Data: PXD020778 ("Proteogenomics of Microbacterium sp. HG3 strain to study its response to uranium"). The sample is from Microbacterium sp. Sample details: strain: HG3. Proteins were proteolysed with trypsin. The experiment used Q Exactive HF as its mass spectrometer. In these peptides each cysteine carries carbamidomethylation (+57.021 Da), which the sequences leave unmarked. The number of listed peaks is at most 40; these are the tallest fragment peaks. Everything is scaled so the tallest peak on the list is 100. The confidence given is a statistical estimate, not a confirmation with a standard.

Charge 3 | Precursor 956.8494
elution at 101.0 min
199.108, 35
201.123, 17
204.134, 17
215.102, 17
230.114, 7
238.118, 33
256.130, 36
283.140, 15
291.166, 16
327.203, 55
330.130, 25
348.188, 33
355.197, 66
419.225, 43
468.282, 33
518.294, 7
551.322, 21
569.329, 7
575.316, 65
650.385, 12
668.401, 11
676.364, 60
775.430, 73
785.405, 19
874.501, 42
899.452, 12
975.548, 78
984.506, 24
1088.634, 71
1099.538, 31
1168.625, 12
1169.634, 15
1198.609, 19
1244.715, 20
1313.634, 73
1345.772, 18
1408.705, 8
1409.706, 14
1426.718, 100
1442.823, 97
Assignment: GATANNLKDVDVDIPTGVLTVVTGVAGSGK 0.99
Modified residues: none; Elemental formula: C123H210N34O44; Monoisotopic mass: 2867.5240 Da; Cleavages seen: 19 of 29; Neutral mass: 2867.526 Da; Order not fixed by the main ion series: G1-T3, A4-V10, G17-V18, G29-K30
Fragment annotation: b14 at 1426.718 | y16 at 1442.823 | y11 at 975.548 | y9 at 775.430 | b13 at 1313.634 | y12 at 1088.634 | internal-PTGV at 355.197 | y7 at 575.316 | y8 at 676.364 | y5 at 419.225 | y10 at 874.501 | internal-PTG at 256.130 | internal-PT at 199.108 | internal-PTGVL at 468.282 | internal-PTG-18 at 238.118 | y4 at 348.188 | b11 at 1099.538 | internal-DVD at 330.130 | b10 at 984.506 | y14 at 1244.715 | b12 at 1198.609 | y15 at 1345.772 | internal-DV at 215.102 | y2 at 204.134 | internal-TV at 201.123 | y3 at 291.166 | b4-18 at 283.140 | b14-18 at 1408.705 | internal-PTGVLT at 569.329 | y6 at 518.294 | b3 at 230.114